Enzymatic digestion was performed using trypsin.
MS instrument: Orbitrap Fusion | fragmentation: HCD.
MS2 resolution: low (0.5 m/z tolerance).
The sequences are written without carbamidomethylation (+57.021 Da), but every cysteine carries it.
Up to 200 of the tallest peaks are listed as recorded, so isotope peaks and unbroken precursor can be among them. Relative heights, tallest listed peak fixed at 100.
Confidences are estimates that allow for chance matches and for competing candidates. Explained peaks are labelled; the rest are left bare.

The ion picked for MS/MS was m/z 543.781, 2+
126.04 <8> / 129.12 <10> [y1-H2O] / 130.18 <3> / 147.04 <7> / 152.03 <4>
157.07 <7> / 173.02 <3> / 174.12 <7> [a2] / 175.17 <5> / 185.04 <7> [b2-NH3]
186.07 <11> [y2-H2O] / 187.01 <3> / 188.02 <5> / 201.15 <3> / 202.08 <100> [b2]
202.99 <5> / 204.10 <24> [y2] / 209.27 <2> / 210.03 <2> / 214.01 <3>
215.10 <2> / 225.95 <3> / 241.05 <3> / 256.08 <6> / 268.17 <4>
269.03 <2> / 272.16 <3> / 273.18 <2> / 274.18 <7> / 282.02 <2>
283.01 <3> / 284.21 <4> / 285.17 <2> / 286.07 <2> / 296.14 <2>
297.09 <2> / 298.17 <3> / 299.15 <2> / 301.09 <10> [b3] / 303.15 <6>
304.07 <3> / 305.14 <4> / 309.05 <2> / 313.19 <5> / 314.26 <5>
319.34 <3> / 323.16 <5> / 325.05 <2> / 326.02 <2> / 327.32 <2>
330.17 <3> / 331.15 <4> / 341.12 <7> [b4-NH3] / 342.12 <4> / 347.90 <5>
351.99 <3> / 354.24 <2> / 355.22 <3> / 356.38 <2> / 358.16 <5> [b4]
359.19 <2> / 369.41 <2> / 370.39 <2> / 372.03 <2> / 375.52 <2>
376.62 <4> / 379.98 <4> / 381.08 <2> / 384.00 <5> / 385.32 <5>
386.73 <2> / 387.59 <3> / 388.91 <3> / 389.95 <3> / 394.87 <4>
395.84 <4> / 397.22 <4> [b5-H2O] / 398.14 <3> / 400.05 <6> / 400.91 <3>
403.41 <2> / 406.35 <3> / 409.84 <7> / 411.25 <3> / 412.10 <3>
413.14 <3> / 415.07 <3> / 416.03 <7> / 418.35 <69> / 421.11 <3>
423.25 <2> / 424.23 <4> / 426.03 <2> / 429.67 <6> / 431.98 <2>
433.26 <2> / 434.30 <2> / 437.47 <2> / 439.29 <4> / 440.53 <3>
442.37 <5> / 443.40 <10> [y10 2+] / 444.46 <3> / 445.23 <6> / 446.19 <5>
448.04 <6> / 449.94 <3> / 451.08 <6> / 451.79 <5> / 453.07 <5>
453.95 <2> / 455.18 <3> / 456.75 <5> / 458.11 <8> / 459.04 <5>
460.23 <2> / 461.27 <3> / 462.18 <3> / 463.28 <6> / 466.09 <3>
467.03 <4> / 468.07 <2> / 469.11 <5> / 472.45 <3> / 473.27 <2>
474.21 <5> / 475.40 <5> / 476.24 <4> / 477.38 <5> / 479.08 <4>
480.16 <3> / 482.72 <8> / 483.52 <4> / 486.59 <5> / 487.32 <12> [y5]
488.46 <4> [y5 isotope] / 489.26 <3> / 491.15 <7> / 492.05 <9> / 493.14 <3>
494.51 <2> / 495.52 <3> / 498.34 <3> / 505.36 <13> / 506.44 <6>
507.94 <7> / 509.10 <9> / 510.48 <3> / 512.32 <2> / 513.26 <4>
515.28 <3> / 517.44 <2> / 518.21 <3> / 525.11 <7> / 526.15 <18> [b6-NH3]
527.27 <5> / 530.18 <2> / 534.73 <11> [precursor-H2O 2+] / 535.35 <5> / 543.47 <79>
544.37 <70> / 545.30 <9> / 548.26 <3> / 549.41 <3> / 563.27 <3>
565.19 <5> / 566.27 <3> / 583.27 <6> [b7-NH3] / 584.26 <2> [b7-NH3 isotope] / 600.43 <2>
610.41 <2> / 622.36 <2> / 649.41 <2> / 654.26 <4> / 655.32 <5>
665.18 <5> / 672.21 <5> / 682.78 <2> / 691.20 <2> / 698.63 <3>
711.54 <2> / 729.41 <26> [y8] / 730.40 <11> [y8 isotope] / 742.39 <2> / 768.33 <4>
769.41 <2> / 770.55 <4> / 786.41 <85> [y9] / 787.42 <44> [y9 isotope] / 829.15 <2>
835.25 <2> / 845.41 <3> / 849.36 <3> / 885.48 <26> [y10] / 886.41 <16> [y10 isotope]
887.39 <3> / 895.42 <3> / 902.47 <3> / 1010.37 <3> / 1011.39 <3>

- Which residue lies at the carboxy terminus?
  That is lysine (K).

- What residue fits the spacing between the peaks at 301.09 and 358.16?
  Difference 57.07, in line with glycine (G) (residue mass 57.02).

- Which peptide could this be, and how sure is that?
  - SNVGGQGPSVGK: very strong, 99%

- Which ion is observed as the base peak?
  That's b2 at m/z 202.08, in other words the first 2 residues (SN), charge 1+.